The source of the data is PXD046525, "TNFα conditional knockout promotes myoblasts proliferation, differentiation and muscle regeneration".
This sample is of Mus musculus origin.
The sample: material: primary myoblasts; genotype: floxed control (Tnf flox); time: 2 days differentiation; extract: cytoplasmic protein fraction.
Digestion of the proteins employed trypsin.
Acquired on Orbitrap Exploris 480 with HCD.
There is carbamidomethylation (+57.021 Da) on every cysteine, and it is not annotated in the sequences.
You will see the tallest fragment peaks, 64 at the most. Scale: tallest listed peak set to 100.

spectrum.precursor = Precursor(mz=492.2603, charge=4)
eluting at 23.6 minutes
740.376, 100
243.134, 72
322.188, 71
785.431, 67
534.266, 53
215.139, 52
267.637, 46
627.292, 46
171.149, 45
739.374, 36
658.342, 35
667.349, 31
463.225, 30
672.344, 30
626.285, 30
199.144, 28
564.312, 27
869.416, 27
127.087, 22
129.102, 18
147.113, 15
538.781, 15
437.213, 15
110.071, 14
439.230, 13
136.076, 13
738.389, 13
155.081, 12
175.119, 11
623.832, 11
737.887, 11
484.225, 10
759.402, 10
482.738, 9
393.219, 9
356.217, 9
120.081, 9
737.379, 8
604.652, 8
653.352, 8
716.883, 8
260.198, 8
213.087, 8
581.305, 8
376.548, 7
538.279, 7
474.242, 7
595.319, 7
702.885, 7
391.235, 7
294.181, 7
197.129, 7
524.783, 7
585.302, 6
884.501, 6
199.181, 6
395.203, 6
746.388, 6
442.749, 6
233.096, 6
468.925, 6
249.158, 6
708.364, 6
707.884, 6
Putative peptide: GPSLHHGRPHLGSVPDFR [almost certain]
Modified residues: none
Elemental formula: C87H132N30O23
Calculated monoisotopic mass: 1965.0082 Da
Precursor error: +2.0 ppm
Bonds covered: 10 of 17
Protein: Liprin-alpha 1 (Ppfia1, B8QI33)
Protein positions: 542-559
Taxon: Mus musculus
Neutral mass: 1965.012 Da
Stretches of unproven order: G1-P2, S3-H5, H6-H10
Matched peaks: 322.188 (y2) | 534.266 (y4) | 267.637 (y4^2) | 658.342 (b13-H2O^2) | 667.349 (b13^2) | 127.087 (a2) | 538.781 (b10^2) | 437.213 (y3) | 110.071 (immonium H) | 738.389 (y13^2 M+1) | 155.081 (b2) | 175.119 (y1) | 623.832 (b12^2) | 737.887 (y13^2) | 120.081 (immonium F) | 604.652 (y16^3) | 716.883 (b14^2) | 474.242 (b5-H2O) | 595.319 (b11^2) | 395.203 (int. HLGS) | 708.364 (b14-NH3^2)
Likely interfering peptide: LELYSSNR, charge 2, m/z 491.25; its peaks: 243.134 (b2) | 356.217 (b3) | 463.225 (y4) | 626.285 (y5) | 739.374 (y6)